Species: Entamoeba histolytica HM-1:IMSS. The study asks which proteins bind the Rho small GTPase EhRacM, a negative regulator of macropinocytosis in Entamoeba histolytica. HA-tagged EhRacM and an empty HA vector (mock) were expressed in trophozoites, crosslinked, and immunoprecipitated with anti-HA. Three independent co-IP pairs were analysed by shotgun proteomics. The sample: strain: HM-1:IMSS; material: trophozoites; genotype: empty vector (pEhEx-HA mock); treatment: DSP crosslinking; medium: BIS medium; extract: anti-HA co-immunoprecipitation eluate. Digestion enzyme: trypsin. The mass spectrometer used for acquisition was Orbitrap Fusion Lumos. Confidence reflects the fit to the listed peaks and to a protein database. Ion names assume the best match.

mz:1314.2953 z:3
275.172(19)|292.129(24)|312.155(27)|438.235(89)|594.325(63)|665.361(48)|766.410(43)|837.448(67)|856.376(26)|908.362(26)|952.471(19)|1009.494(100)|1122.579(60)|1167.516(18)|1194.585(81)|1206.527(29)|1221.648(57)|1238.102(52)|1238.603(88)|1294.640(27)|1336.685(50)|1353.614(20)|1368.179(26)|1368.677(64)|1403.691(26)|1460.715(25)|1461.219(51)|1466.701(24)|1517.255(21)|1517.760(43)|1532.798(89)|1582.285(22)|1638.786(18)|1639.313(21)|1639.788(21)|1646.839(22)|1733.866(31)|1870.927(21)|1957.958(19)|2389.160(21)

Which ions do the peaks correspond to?
y10: 1009.49
y15: 1532.80
y3: 438.24
y23++ isotope: 1238.60
y22++: 1194.59
y8: 837.45
y25++ isotope: 1368.68
y5: 594.33
y11: 1122.58
y12: 1221.65
y23++: 1238.10
y27++ isotope: 1461.22
y13: 1336.69
y6: 665.36
y7: 766.41
y28++ isotope: 1517.76
y17: 1733.87
b11: 1206.53
b3-H2O: 312.16
y24++: 1294.64
y26++: 1403.69
y25++: 1368.18
b8: 908.36
y27++: 1460.72
int(YQ): 292.13
y16: 1646.84
y18: 1870.93
y28++: 1517.26
b12: 1353.61
y9: 952.47
y19: 1957.96
y2: 275.17

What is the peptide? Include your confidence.
#1 LSESTM[+15.9949]NELNAFLSPFWSHSNPVDVLGDATAGVYQK (prob. 0.99)

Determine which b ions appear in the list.
b8, b11 and b12.